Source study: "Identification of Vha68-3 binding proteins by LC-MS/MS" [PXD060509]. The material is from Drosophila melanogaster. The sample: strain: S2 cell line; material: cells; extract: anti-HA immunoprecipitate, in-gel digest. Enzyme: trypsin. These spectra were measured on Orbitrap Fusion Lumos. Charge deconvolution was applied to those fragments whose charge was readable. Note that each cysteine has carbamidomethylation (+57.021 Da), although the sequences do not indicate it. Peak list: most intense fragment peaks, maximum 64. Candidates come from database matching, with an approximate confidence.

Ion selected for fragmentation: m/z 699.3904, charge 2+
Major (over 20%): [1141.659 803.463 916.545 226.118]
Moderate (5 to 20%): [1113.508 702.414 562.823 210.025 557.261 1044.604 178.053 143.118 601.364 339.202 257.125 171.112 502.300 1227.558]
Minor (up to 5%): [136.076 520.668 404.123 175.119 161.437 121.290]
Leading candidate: AANPQITTVEVVR, almost certain
Modifications: none
Molecular formula: C60H104N18O20
Mass error: -0.8 ppm
Share of listed intensity explained: 77%
Cleavages seen: 8 of 12
Protein: Mitochondrial transcription factor A, isoform B (TFAM, Q86BR8)
Protein's organism: Drosophila melanogaster
Order not fixed by the main ion series: A1-N3, E10-V12
Fragment matches:
y1 175.119
y4 502.300
y5 601.364
y6 702.414
y7 803.463
y8 916.545
y9 1044.604
y10 1141.659
b3 257.125
y10-NH3(2+) 562.823
int. PQ 226.118
int. PQI 339.202